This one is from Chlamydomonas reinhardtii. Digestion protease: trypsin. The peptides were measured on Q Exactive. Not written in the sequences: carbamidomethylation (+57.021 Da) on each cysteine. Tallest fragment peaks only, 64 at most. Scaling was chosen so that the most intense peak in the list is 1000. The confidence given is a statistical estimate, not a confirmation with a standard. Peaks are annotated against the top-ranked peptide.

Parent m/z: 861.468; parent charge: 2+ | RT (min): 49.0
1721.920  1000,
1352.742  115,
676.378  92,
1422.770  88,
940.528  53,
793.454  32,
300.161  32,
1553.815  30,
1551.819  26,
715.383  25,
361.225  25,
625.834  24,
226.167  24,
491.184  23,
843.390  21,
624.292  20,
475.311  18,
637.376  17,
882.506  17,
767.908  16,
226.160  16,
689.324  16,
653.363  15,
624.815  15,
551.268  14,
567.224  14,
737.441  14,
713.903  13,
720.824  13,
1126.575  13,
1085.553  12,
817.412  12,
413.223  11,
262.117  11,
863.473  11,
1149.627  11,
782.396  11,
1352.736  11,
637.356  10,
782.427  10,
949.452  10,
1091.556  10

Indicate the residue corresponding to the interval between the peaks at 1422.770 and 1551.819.
Here the gap is 129.049, a match for glutamate (E) with its residue mass of 129.043.

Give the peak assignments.
y3 +VSR = 361.225; y5 +YL = 637.376; y7 +GV = 793.454; y8 +F = 940.528; y10 +GE = 1126.575; y12^2 +PK = 676.378; y13 +A = 1422.770; y14 +E = 1551.819; b3 +AVE = 300.161; b7 = 653.363; b8 +E = 782.396; b11 +FGV = 1085.553; b12^2 +Y = 624.815; y14-NH3^2 = 767.908; precursor = 1721.920

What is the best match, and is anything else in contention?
{"AVEAPKGEFGVYLVSR": 0.99}

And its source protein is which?
NADH dehydrogenase subunit 7 (CHLRE_09g405850v5, Q6V9A8), residues 403 to 418.

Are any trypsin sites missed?
1, on the C-terminal side of K6.

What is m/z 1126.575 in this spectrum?
m/z 1126.575 is identified as y10, representing the last 10 residues (GEFGVYLVSR), charge 1+.